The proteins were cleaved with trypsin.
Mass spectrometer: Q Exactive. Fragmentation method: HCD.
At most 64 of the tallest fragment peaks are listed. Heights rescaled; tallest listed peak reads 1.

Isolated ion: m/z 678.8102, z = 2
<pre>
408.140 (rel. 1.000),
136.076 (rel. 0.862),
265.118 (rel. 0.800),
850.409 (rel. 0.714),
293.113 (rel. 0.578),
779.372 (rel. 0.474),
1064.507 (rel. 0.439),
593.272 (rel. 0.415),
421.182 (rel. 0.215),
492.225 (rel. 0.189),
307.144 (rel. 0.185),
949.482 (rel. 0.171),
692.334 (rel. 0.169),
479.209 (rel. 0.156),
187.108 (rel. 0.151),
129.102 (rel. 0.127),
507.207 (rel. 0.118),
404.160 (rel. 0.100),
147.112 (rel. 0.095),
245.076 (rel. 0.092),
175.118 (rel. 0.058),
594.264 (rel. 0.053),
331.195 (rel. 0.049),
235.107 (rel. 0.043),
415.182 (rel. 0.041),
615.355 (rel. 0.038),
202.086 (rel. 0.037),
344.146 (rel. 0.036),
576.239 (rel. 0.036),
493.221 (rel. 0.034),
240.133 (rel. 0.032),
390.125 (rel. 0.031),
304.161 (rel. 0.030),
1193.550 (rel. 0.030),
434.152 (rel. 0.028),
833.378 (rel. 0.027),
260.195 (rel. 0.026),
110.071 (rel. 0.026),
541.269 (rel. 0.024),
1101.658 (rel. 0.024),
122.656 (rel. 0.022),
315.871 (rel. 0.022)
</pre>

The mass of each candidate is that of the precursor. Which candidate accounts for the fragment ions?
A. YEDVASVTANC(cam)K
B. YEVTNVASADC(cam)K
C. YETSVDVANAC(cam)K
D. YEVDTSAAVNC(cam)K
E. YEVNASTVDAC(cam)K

A fits best.

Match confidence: very high, 99%
Annotation: {"129.102": "y1-H2O", "136.076": "Imm-Y", "147.112": "y1", "187.108": "SV internal", "245.076": "ED internal", "265.118": "a2", "293.113": "b2", "307.144": "y2", "344.146": "EDV internal", "390.125": "b3-H2O", "404.160": "y3-NH3", "408.140": "b3", "415.182": "EDVA internal", "421.182": "y3", "492.225": "y4", "507.207": "b4", "576.239": "y5-NH3", "593.272": "y5", "692.334": "y6", "779.372": "y7", "833.378": "y8-NH3", "850.409": "y8", "949.482": "y9", "1064.507": "y10", "1193.550": "y11"}